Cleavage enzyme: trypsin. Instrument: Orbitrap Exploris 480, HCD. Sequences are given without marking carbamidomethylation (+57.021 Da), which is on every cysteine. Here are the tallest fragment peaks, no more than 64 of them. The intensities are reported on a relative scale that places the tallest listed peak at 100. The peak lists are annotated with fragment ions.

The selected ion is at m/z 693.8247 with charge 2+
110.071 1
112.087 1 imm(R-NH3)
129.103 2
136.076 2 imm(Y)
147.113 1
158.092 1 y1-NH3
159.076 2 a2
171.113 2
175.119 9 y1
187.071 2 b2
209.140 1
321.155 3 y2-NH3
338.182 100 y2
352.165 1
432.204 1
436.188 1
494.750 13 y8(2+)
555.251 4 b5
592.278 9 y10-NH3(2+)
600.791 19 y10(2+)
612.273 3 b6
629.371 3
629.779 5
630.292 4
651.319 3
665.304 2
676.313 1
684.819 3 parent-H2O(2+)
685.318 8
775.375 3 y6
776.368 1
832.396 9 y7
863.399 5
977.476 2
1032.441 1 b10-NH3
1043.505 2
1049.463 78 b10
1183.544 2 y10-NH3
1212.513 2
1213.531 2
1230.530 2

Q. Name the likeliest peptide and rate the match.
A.
#1 GEPDRGPPQDYR (confident, 99%)

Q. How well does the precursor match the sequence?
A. The calculated value is m/z 693.8235, and the resulting error is +1.8 ppm.

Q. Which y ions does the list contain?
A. y1, y2, y6, y7, y8 and y10.

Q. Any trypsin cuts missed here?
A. Cleavage did not occur after R5; the total is 1.

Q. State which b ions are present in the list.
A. b2, b5, b6 and b10.